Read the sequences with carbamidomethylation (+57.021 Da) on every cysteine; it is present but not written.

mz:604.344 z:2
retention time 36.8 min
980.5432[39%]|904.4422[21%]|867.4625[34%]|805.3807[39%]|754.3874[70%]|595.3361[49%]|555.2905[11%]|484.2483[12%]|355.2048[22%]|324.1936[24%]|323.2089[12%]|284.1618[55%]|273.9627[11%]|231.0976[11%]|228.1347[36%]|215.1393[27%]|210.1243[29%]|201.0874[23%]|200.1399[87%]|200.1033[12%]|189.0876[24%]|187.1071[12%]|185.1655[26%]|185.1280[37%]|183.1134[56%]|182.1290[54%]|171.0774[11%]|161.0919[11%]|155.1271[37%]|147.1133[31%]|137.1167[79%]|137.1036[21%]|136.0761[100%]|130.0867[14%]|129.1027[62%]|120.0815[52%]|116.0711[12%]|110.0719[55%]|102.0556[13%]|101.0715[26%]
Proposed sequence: QVLLAQAEAEK[+8.0142]
Estimated confidence: very strong, 99%
Mods: a heavy SILAC label on K11; Elemental formula: C46[13C]6H90N12[15N]2O18; Intensity explained: 43%; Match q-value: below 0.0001; Protein: Flotillin-2 (FLOT2, Q14254); Precursor neutral mass: 1206.673 Da
Marked peaks: 101.0715: a1, 102.0556: Imm-E, 137.1167: y1-H2O, 155.1271: y1, 200.1399: a2, 210.1243: b2-H2O, 228.1347: b2, 323.2089: b3-H2O, 324.1936: b3-NH3, 355.2048: y3, 484.2483: y4, 555.2905: y5, 595.3361: precursor-H2O^2+, 754.3874: y7, 867.4625: y8, 980.5432: y9

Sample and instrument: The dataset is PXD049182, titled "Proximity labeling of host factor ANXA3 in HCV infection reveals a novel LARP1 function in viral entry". Protease for the digest: trypsin. Acquired on Q Exactive with HCD.